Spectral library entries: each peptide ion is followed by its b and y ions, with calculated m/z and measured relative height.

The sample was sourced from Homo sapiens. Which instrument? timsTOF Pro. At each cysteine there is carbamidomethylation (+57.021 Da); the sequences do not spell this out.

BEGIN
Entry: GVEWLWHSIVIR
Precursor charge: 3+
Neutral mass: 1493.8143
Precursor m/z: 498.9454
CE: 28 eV
Ion m/z,I(rel),Annotation
362.727,99,y6++
387.271,29,y3
455.767,98,y7++
500.355,64,y4
512.309,52,y8++
587.388,85,y5
660.859,100,b11++
669.870,59,y10++
724.446,100,y6
910.526,90,y7
1023.610,31,y8
END

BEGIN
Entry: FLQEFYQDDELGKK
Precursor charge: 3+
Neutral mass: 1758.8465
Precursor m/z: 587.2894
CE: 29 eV
Ion m/z,I(rel),Annotation
261.160,63,b2
275.208,68,y2
332.229,44,y3
445.313,74,y4
518.261,29,b4
548.269,80,y9++
574.356,34,y5
665.329,77,b5
686.325,46,y11++
689.383,30,y6
750.354,77,y12++
804.410,100,y7
806.896,71,y13++
807.378,13,b13++
828.393,15,b6
932.468,36,y8
1095.532,26,y9
1242.600,41,y10
END

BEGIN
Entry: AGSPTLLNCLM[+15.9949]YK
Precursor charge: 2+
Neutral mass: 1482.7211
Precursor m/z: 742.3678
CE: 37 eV
Ion m/z,I(rel),Annotation
414.198,57,b5
457.212,90,y3
570.296,87,y4
640.366,83,b7
730.326,64,y5
844.369,60,y6
957.453,83,y7
1070.537,98,y8
1171.585,100,y9
1268.638,74,y10
1355.670,58,y11
END

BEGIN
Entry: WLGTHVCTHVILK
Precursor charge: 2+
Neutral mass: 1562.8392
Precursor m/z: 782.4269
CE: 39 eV
Ion m/z,I(rel),Annotation
300.171,16,b2
373.281,99,y3
472.349,56,y4
595.299,41,b5
710.456,67,y6
854.398,37,b7
870.487,68,y7
955.445,100,b8
969.555,45,y8
1092.504,40,b9
1106.614,33,y9
1264.683,49,y11
1304.657,30,b11
END

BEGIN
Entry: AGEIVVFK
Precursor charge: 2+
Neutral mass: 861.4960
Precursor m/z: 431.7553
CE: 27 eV
Ion m/z,I(rel),Annotation
258.108,38,b3
294.181,52,y2
393.250,100,y3
492.318,44,y4
605.402,34,y5
734.445,48,y6
791.466,81,y7
END

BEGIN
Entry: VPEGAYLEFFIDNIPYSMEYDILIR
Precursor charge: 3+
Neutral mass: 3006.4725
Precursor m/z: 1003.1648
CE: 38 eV
Ion m/z,I(rel),Annotation
288.203,64,y2
326.171,86,b3
454.230,47,b5
629.398,42,y5
700.350,100,y11++
730.377,52,b7
859.420,37,b8
921.504,7,y7
1006.488,53,b9
1052.544,45,y8
1139.559,54,y18++
1139.577,83,y9
1153.556,37,b10
1266.641,34,b11
1381.667,40,b12
1399.693,30,y11
END

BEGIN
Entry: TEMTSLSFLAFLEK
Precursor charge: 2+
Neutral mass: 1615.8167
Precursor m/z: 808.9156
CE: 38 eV
Ion m/z,I(rel),Annotation
276.155,100,y2
362.138,81,b3
389.239,65,y3
463.186,66,b4
536.308,83,y4
550.218,66,b5
607.345,61,y5
663.302,67,b6
720.429,72,y6
750.334,62,b7
867.497,61,y7
897.402,60,b8
954.529,35,y8
1067.614,24,y9
1081.523,29,b10
1154.646,77,y10
1228.592,70,b11
1255.693,46,y11
1386.734,71,y12
END

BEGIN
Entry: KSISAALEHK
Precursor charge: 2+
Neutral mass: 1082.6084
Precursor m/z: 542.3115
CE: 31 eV
Ion m/z,I(rel),Annotation
284.172,57,y2
329.218,48,b3
413.214,28,y3
416.250,40,b4
526.298,46,y4
558.325,40,b6
668.373,38,y6
755.405,75,y7
800.451,48,b8
868.489,100,y8
937.510,41,b9
955.521,55,y9
END